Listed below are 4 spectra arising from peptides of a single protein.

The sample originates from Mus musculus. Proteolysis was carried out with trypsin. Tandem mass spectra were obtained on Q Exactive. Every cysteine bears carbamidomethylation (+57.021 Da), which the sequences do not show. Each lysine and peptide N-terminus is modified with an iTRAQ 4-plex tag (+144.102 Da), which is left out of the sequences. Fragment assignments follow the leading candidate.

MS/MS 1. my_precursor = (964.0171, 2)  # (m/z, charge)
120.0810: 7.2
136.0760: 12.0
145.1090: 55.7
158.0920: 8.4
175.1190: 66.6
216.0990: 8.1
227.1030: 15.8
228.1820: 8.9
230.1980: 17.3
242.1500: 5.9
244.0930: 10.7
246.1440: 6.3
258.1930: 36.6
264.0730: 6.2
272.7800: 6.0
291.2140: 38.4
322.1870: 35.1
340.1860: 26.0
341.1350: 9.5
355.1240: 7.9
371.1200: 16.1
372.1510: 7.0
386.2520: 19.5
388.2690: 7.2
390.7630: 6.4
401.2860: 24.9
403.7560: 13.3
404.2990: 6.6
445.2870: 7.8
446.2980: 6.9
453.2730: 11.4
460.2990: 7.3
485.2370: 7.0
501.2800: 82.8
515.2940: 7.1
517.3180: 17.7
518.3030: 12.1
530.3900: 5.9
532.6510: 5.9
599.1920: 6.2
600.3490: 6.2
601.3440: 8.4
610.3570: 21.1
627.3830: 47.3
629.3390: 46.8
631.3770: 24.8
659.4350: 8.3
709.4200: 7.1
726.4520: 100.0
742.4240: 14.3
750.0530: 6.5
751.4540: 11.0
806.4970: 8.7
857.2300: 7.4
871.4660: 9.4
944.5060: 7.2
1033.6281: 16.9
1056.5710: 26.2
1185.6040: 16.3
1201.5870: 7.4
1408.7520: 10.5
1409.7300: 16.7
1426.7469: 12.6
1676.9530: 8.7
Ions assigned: y1 (175.1190) | y3 (401.2860) | y5 (627.3830) | y6 (726.4520) | y9 (1056.5710) | y10 (1185.6040) | y12 (1426.7469) | b1 (258.1930) | b2 (386.2520) | b3 (501.2800) | b4 (629.3390) | b5 (742.4240) | b6 (871.4660) | b9 (1201.5870) | y1-NH3 (158.0920) | y5-NH3 (610.3570) | y6-NH3 (709.4200) | y12-H2O (1408.7520) | y12-NH3 (1409.7300) | a1 (230.1980) | a4 (601.3440) | internal-SQ (216.0990) | internal-PE (227.1030) | internal-QL (242.1500) | internal-QD (244.0930) | internal-PEL (340.1860) | internal-QDQ (372.1510) | internal-PELL (453.2730) | internal-QDQL (485.2370) | tag ion (145.1090)
Likeliest peptide: LQDQLESQDVPELLR
ID confidence: firm

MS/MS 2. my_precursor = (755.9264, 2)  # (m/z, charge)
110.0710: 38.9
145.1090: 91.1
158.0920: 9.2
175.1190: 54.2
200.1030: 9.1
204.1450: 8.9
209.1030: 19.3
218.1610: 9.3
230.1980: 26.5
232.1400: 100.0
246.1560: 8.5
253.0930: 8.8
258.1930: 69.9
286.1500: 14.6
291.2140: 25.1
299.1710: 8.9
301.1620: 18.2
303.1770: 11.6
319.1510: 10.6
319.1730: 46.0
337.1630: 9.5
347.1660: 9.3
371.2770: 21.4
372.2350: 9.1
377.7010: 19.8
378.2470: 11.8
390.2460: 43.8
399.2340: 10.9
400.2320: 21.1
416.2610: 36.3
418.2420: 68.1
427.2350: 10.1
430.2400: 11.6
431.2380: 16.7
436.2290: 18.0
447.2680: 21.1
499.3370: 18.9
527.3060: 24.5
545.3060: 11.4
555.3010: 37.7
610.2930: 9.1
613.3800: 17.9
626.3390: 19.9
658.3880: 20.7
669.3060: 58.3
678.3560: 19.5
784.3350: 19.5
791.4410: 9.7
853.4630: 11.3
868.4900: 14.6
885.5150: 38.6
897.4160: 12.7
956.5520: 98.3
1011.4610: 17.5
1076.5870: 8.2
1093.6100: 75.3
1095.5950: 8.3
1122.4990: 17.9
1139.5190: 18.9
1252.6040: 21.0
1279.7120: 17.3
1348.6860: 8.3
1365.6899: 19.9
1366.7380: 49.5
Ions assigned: y1 (175.1190) | y2 (303.1770) | y3 (416.2610) | y4 (545.3060) | y5 (658.3880) | y7 (885.5150) | y8 (956.5520) | y9 (1093.6100) | y11 (1279.7120) | b1 (232.1400) | b2 (319.1730) | b3 (418.2420) | b4 (555.3010) | b5 (626.3390) | b6 2+ (377.7010) | b7 (853.4630) | b7 2+ (427.2350) | b9 (1095.5950) | y1-NH3 (158.0920) | y2-NH3 (286.1500) | y3-NH3 (399.2340) | y7-NH3 (868.4900) | y9-NH3 (1076.5870) | b2-H2O (301.1620) | b3-H2O (400.2320) | a1 (204.1450) | a3 (390.2460) | a4 (527.3060) | internal-AQ (200.1030) | internal-HA (209.1030) | internal-AQV (299.1710) | internal-HAQ (337.1630) | internal-VHAQ (436.2290) | immonium H (110.0710) | tag ion (145.1090)
Likeliest peptide: SSVHAQVLELQR
ID confidence: firm

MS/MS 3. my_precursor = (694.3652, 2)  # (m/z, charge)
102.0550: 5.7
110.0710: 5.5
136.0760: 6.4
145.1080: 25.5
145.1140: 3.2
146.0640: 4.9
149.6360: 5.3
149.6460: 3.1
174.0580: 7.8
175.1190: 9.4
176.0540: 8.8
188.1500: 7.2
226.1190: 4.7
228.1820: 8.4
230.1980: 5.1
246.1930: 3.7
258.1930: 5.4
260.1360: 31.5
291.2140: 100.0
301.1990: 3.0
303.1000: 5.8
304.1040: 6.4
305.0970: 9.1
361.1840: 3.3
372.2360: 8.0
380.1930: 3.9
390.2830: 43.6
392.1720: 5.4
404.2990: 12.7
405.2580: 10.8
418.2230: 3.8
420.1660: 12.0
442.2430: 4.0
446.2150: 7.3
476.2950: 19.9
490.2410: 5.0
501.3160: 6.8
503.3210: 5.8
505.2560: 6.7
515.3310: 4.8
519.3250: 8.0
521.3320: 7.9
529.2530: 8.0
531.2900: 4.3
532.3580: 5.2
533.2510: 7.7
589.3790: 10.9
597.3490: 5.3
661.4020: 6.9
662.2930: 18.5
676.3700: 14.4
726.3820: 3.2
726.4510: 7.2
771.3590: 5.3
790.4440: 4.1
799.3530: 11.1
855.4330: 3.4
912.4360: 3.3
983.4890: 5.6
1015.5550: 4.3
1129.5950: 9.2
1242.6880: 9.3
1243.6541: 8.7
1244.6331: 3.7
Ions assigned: y1 (291.2140) | y2 (405.2580) | y3 (476.2950) | y4 (589.3790) | b1 (260.1360) | b2 (420.1660) | b3 (533.2510) | b4 (662.2930) | b5 (799.3530) | b6 (912.4360) | a2 (392.1720) | a3 (505.2560) | a5 (771.3590) | internal-LEH (380.1930) | immonium E (102.0550) | immonium H (110.0710) | tag ion (145.1080)
Likeliest peptide: DCLEHLANK
ID confidence: firm

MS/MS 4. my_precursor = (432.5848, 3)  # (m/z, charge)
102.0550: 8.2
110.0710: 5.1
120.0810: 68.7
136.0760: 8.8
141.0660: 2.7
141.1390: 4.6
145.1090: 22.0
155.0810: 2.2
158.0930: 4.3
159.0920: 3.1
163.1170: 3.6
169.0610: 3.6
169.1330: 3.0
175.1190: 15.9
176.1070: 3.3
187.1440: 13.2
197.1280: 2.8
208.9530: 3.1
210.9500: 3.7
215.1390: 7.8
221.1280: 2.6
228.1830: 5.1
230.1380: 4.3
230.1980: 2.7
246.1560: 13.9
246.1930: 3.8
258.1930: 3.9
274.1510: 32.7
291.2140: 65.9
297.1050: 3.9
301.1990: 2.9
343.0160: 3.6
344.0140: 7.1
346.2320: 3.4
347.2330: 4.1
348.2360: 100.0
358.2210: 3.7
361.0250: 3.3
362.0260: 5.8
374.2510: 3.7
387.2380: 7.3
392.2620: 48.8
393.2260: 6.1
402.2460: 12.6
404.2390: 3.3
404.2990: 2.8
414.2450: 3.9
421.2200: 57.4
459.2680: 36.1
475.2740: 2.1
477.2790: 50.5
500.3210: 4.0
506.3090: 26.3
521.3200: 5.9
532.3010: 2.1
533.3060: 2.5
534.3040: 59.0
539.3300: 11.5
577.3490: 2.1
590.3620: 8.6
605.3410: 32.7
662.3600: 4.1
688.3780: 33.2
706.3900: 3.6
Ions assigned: y1 (291.2140) | y2 (348.2360) | y3 (477.2790) | y4 (590.3620) | b1 (274.1510) | b2 (421.2200) | b3 (534.3040) | b4 (605.3410) | b5 (706.3900) | y3-H2O (459.2680) | y3-H2O 2+ (230.1380) | b5-H2O (688.3780) | a1 (246.1560) | a2 (393.2260) | a3 (506.3090) | a4 (577.3490) | internal-TL-CO (187.1440) | internal-TL-H2O (197.1280) | internal-TL (215.1390) | immonium E (102.0550) | immonium F (120.0810) | tag ion (145.1090)
Likeliest peptide: EFLATLEGK
ID confidence: firm

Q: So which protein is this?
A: Outer dynein arm-docking complex subunit 3 (ODAD3, Q8BSN3).

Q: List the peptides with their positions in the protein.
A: SSVHAQVLELQR (60-71), DCLEHLANK (460-468), LQDQLESQDVPELLR (506-520), EFLATLEGK (526-534).

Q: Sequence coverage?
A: Coverage = 45/593 residues = 8%.